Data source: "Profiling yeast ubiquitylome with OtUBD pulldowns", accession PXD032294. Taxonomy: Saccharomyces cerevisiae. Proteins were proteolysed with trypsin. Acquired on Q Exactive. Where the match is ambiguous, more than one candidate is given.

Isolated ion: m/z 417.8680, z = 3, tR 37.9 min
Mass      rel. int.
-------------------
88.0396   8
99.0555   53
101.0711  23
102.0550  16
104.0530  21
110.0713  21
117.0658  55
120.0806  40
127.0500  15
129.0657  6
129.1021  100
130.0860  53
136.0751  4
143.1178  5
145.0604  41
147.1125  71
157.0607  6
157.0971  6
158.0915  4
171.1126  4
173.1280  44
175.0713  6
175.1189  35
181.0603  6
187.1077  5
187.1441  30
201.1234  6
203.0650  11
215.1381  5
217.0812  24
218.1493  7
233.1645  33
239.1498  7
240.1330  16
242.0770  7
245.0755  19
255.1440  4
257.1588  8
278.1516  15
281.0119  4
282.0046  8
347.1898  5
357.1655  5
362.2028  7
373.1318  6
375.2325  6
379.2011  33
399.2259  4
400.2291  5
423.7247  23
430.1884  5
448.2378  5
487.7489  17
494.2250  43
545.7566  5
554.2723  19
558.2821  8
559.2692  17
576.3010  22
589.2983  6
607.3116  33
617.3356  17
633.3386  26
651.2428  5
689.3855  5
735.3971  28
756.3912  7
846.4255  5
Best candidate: GSDEQKIDTMK - 99%
Molecular formula: C50H86N14O21S
Calculated mass: 1250.5813 Da
Precursor mass error: +0.7 ppm
Matched intensity: 58%
Bond coverage: 7 of 10
Protein: Coatomer subunit beta (SEC26, P41810)
Residues: 35-45
Peak labels:
mz,ion
88.0396,imm D
101.0711,imm Q
102.0550,imm E
104.0530,imm M
117.0658,a_2
127.0500,b_2-H2O
129.1021,y_1-H2O
130.0860,y_1-NH3
145.0604,b_2
147.1125,y_1
175.0713,int. SD-CO
203.0650,int. SD
217.0812,int. DT
242.0770,b_3-H2O
245.0755,int. DE
257.1588,int. QK
278.1516,y_2
373.1318,int. DEQ
379.2011,y_3
423.7247,y_7-NH3^2
487.7489,y_8-H2O^2
494.2250,y_4
545.7566,y_9-NH3^2
554.2723,y_9^2
589.2983,y_5-H2O
607.3116,y_5
735.3971,y_6
846.4255,y_7-NH3
Likely also present: FIQTAEK, charge 2, m/z 418.73; its peaks: y_3 347.1898, y_4 448.2378, y_5 576.3010, y_6 689.3855